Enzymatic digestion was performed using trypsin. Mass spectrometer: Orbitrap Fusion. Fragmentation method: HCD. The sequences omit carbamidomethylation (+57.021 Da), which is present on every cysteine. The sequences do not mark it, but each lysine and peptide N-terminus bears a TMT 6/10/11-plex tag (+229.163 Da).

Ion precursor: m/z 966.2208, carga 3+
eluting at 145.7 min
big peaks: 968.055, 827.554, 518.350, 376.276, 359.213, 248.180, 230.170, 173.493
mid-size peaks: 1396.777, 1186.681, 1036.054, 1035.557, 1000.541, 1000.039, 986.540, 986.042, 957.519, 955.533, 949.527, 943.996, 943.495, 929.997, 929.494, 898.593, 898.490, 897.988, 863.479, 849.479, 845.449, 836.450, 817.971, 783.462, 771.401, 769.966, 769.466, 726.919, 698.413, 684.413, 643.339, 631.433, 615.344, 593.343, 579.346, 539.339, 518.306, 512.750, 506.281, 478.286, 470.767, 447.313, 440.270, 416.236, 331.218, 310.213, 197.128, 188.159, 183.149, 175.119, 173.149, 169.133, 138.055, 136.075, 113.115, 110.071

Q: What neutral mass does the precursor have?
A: It is 2895.641 Da, since (m/z − 1.00728) × 3 gives that value.

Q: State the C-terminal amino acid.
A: K, that is, lysine.

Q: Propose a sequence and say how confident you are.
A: EFHGAGKPIGLCCIAPVLAAK
Posterior probability: 0.99

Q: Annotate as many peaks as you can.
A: 376.276 -> y1, 447.313 -> y2, 518.350 -> y3, 631.433 -> y4, 827.554 -> y6, 898.593 -> y7, 359.213 -> b1, 506.281 -> b2, 643.339 -> b3, 771.401 -> b5, 593.343 -> b7++, 698.413 -> b9++, 726.919 -> b10++, 783.462 -> b11++, 863.479 -> b12++, 943.495 -> b13++, 1000.039 -> b14++, 1035.557 -> b15++, 331.218 -> a1, 478.286 -> a2, 615.344 -> a3, 169.133 -> internal-PV-CO, 197.128 -> internal-PV, 310.213 -> internal-PVL, 110.071 -> immonium H, 230.170 -> cleaved tag, 943.996 -> b13++ 13C, 1000.541 -> b14++ 13C, 1036.054 -> b15++ 13C

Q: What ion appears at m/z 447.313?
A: That peak, m/z 447.313, is y2: the last 2 residues (AK), charge 1+.

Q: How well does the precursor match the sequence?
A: Calculated m/z 966.2218 implies an error of -1.0 ppm.

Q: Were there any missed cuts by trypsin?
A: Missed cleavages: none.

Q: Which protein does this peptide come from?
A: DJ-1/PfpI domain-containing protein (A0A8D0VPR7), residues 459 to 479; it is shared, with other genes numbering 9.